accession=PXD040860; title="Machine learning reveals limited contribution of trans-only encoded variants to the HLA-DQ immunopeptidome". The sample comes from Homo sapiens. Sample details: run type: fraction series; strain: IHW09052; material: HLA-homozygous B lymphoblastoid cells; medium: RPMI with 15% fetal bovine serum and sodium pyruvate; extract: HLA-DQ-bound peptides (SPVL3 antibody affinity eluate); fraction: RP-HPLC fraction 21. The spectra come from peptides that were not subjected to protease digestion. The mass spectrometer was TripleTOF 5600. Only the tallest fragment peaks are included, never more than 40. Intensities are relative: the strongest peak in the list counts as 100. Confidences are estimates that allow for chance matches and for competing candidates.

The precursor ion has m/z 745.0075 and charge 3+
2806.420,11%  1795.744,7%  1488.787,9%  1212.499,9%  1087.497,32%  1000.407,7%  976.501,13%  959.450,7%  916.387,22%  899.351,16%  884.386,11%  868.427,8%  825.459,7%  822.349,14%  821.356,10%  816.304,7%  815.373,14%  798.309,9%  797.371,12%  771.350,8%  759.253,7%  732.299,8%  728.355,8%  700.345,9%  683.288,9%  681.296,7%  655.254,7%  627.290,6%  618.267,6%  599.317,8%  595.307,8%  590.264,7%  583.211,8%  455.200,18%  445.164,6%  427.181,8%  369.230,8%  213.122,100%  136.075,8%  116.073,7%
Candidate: IAVEWESSGQPENNYNTTPP (90%)
Mods: none
Chemical formula: C97H141N25O36
Theoretical neutral mass: 2231.9971 Da
Mass error: +1.6 ppm
Bond coverage: 5 of 19
Organism: Homo sapiens
Residues the ladder does not order: I1-W5, S7-G9, P11-T18
Fragment matches: {"y2": 213.122, "b10": 1087.497, "b7-H2O": 797.371, "b5": 599.317, "b6": 728.355, "immonium Y": 136.075, "b9": 959.450}